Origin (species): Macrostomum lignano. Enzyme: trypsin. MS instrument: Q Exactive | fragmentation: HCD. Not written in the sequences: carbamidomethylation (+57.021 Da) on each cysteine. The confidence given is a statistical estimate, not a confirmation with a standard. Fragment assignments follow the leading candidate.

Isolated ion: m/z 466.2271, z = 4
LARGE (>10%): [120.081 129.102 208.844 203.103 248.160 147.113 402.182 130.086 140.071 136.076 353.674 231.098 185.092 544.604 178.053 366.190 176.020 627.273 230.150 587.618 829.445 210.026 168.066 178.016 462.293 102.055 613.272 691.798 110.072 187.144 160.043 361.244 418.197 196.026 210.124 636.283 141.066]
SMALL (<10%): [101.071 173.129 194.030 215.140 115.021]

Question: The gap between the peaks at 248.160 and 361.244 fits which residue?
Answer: The residue matching the gap of 113.084 is leucine or isoleucine (L/I), residue mass 113.084.

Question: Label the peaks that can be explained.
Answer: 120.08: F immonium; 129.10: y_1-H2O; 203.10: a_2; 248.16: y_2; 147.11: y_1; 130.09: y_1-NH3; 136.08: Y immonium; 231.10: b_2; 544.60: y_14+++; 627.27: b_11++; 230.15: y_2-H2O; 587.62: y_15+++; 829.45: y_7; 462.29: y_4; 102.06: E immonium; 691.80: b_12-H2O++; 187.14: internal TI-CO; 361.24: y_3; 215.14: internal TI

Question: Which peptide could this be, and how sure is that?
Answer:
1. TEASRCGRN(deam)GYFTITK (confidence 0.90)